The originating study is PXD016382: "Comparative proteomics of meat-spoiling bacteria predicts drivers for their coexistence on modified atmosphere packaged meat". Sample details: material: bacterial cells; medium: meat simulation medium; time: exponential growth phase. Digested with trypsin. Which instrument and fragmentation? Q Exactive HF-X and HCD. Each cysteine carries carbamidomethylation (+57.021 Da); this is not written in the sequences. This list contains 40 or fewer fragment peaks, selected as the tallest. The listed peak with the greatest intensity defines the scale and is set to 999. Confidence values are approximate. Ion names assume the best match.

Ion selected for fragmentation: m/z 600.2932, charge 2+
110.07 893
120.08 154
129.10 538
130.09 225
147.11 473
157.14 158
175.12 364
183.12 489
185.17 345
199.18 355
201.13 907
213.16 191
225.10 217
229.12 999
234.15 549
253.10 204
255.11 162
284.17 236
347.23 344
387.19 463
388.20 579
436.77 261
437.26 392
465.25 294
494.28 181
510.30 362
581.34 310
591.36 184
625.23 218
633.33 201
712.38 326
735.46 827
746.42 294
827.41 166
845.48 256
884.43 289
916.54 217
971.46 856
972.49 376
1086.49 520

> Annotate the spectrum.
129.10 = y1-H2O; 130.09 = y1-NH3; 147.11 = y1; 201.13 = a2; 229.12 = b2; 234.15 = y2; 347.23 = y3; 510.30 = y4; 581.34 = y5; 712.38 = y6; 827.41 = y7; 884.43 = y8; 971.46 = y9; 1086.49 = y10

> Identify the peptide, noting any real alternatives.
- LDSGDMAYISK (almost certain, 99%)

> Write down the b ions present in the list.
b2.

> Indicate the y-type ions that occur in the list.
y1, y2, y3, y4, y5, y6, y7, y8, y9 and y10.